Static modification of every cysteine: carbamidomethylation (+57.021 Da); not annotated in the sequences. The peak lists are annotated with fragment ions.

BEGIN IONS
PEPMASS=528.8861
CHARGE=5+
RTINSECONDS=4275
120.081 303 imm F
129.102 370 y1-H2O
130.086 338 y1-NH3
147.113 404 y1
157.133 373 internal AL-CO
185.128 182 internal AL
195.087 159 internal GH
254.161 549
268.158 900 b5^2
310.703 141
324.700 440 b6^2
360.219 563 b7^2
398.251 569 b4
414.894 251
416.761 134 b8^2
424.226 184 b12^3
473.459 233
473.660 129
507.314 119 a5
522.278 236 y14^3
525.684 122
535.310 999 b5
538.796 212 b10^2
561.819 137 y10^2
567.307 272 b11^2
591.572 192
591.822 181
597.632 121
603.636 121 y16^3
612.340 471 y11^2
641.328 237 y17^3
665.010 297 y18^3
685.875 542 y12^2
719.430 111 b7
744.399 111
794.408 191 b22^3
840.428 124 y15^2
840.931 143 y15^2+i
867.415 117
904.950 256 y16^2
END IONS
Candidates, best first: {"RALGHLAIEDGHFTTSYLRGANIK": 0.99}
Chemical formula: C117H186N36O34
Error: +0.3 ppm
Share of listed intensity explained: 81%
Bonds covered: 13 of 23
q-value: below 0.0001
Protein: Helicase domino (LOC113504683, A0A7E5WQ72)
Residues: 1220-1243
Species: Trichoplusia ni

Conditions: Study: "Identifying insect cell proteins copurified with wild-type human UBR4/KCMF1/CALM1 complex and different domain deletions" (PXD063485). The sample was obtained from Trichoplusia ni. The sample: strain: High Five cells; material: purified recombinant human UBR4/KCMF1/CALM1 complex with copurified insect proteins; extract: HisTrap affinity and size-exclusion purification. The digest was prepared with trypsin. MS2 spectra: HCD, acquired on Orbitrap Exploris 480.